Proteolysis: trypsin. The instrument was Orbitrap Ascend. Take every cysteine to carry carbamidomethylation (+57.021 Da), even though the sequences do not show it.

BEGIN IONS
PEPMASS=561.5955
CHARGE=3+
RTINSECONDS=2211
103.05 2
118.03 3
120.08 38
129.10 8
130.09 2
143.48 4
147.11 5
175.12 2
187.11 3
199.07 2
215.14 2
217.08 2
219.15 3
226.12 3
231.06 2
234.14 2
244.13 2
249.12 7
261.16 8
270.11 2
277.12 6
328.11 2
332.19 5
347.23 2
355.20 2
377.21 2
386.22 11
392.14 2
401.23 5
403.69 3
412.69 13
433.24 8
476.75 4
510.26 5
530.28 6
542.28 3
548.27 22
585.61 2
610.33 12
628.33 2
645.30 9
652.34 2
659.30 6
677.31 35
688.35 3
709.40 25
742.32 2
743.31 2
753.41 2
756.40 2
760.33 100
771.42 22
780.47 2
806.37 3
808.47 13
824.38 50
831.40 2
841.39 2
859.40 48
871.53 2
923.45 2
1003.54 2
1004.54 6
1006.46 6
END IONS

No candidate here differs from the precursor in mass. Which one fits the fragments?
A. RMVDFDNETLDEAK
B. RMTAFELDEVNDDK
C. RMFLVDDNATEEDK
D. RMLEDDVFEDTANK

RMLEDDVFEDTANK, candidate D. The b and y ion matches total 1 for A, 1 for B, 2 for C and 15 for D.

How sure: almost certain
What each peak is:
y1 147.11
y2 261.16
y3 332.19
y4 433.24
y5 548.27
y6 677.31
y7 824.38
y7^2 412.69
y8 923.45
b3 401.23
b4 530.28
b5 645.30
b6 760.33
b7 859.40
b8 1006.46
y1-H2O 129.10
y1-NH3 130.09
y2-NH3 244.13
y6-H2O 659.30
y7-H2O 806.37
y7-H2O^2 403.69
b6-H2O 742.32
b6-NH3 743.31
b7-H2O 841.39
a7 831.40
internal-DT-H2O 199.07
internal-DT 217.08
internal-DD 231.06
internal-FE-CO 249.12
internal-FE 277.12
internal-FED 392.14
Imm-F 120.08